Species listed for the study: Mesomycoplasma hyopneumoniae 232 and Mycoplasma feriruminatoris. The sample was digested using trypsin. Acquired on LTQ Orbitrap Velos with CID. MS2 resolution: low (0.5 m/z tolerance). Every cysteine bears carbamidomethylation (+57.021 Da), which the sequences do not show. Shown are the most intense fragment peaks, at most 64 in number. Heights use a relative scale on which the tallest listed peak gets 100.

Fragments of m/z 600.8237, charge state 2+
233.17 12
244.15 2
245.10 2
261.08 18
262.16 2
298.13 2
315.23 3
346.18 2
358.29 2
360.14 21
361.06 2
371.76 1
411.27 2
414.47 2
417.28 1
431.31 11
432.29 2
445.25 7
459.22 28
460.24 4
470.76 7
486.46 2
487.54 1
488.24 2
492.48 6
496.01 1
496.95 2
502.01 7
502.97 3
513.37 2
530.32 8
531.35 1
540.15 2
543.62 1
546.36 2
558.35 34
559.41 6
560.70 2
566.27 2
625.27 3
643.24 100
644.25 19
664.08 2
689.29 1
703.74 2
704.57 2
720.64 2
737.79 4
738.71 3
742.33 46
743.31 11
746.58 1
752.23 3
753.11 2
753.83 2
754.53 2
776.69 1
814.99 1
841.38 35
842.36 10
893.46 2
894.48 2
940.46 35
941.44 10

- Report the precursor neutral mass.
  (m/z − 1.00728) × 2 = 1199.633 Da.

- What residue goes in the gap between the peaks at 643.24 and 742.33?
  The distance between the peaks is 99.09, which fits the residue mass of valine (V), 99.07.

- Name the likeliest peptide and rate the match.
  FIVVVPDFQH, 0.99

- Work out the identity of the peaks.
  a2 at 233.17 | b2-NH3 at 244.15 | b2 at 261.08 | b3 at 360.14 | b3 13C at 361.06 | a4 or y3 at 431.31 | b4 at 459.22 | b4 13C at 460.24 | y8++ at 470.76 | a5 at 530.32 | b5 at 558.35 | b5 13C at 559.41 | y5-H2O at 625.27 | y5 at 643.24 | y5 13C at 644.25 | y6 at 742.33 | y6 13C at 743.31 | y7 at 841.38 | y7 13C at 842.36 | y8 at 940.46 | y8 13C at 941.44